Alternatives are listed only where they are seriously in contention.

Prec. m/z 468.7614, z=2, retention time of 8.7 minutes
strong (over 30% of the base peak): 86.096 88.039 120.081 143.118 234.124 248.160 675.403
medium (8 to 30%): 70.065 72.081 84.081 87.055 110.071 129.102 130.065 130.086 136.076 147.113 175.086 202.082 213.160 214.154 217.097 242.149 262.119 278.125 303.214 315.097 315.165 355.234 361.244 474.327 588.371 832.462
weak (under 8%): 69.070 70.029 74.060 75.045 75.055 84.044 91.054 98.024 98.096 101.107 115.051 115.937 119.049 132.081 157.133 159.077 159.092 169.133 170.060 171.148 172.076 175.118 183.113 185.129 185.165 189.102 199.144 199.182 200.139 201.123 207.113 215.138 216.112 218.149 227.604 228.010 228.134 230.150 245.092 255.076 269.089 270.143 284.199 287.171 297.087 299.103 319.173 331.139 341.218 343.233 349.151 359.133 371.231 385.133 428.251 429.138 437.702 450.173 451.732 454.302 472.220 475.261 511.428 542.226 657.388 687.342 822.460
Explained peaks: {"147.11": "y1", "248.16": "y2", "361.24": "y3", "474.33": "y4", "588.37": "y5", "675.40": "y6", "262.12": "b2", "349.15": "b3", "129.10": "y1-H2O", "130.09": "y1-NH3", "230.15": "y2-H2O", "343.23": "y3-H2O", "657.39": "y6-H2O", "245.09": "b2-NH3", "331.14": "b3-H2O", "87.06": "a1", "234.12": "a2", "200.14": "int. NI-CO", "202.08": "int. SN", "215.14": "int. LT", "228.13": "int. NI", "315.17": "int. SNI", "341.22": "int. NIL", "428.25": "int. SNIL", "74.06": "immonium T", "84.08": "immonium K-NH3", "86.10": "immonium L/I", "101.11": "immonium K", "120.08": "immonium F"}
ID: NFSNILTK
Chance of being right: 0.99
Next best: n/a
Precursor mass error: +0.7 ppm | Share of listed intensity explained: 56% | Bond coverage: 6 of 7 | Neutral mass: 935.508 Da | Order not shown by the fragments: N1-F2

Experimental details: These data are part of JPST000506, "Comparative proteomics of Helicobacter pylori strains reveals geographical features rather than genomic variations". The sample: organism: Helicobacter pylori. Digestion of the proteins employed trypsin.